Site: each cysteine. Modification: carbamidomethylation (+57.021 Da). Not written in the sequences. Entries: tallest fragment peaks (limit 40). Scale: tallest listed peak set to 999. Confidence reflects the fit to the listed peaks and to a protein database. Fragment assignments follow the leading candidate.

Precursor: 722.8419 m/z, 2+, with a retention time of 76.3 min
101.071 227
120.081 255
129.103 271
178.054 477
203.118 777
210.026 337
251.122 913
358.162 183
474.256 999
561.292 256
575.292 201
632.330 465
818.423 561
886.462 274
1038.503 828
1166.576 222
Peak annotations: y4 = 474.256; y5 +S = 561.292; y6 +A = 632.330; y8 +SV = 818.423; y10 +GY = 1038.503; y11 +Q = 1166.576; y1-H2O = 129.103; a2 = 251.122; immonium Q = 101.071; immonium F = 120.081
Potential peptides:
1. FMQGYSVASPTEK - 0.99
Chemical formula: C64H97N15O21S | Explained intensity: 69% | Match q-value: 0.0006 | Observed mass: 1443.669 Da | Residues the ladder does not order: F1-M2, G4-Y5, S6-V7, P10-K13

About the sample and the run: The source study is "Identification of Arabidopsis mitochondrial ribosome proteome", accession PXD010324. The sample was obtained from Arabidopsis thaliana. Sample conditions: material: purified mitochondria from flowers; dose: 100 mM KCl. Enzyme: trypsin. Instrument for these spectra: Q Exactive.